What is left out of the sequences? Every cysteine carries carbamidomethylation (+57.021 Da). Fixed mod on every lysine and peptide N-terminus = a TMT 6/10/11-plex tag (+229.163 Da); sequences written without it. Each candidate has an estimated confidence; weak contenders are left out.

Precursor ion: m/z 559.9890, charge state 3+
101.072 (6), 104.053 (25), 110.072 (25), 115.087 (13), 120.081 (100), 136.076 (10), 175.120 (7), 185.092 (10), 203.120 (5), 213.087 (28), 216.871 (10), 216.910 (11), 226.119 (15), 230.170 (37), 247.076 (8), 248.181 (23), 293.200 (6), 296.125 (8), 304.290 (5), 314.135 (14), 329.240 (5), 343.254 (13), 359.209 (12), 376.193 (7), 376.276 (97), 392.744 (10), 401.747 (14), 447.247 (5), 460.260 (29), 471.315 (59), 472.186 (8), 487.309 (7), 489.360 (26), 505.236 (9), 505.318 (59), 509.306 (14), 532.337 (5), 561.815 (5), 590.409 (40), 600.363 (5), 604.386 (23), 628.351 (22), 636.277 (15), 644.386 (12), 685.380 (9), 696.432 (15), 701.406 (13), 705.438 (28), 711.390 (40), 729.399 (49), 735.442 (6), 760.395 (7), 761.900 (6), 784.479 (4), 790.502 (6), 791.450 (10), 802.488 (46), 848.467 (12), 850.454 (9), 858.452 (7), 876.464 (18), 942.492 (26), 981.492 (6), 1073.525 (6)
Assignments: 376.276 -> y1, 489.360 -> y2, 590.409 -> y3, 705.438 -> y4, 802.488 -> y5, 401.747 -> y5 2+, 359.209 -> b1, 460.260 -> b2, 628.351 -> b4, 729.399 -> b5, 876.464 -> b6, 784.479 -> y5-H2O, 392.744 -> y5-H2O 2+, 711.390 -> b5-H2O, 858.452 -> b6-H2O, 701.406 -> a5, 848.467 -> a6, 185.092 -> int PD-CO, 213.087 -> int PD, 296.125 -> int PDT-H2O, 314.135 -> int PDT, 120.081 -> F immonium, 230.170 -> tag ion
Best candidate: ETPATFPDTIK
Assignment confidence: firm, 99%
Modifications: only the fixed ones
Formula: C71[13C]8H126N14[15N]2O23
Monoisotopic mass: 1676.9391 Da
Explained intensity: 56%
Bonds covered: 9 of 10
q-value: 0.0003
Neutral mass: 1676.945 Da

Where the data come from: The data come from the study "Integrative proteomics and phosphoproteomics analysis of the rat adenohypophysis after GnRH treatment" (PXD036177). The sample under study is from Rattus norvegicus. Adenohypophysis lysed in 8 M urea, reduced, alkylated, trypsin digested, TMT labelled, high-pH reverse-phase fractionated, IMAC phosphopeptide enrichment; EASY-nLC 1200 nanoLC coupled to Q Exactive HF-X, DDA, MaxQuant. The sample: material: adenohypophysis; multiplexed conditions: negative control and GnRH (gonadorelin) treated. The digest was prepared with trypsin. For these spectra the fragmentation method was HCD.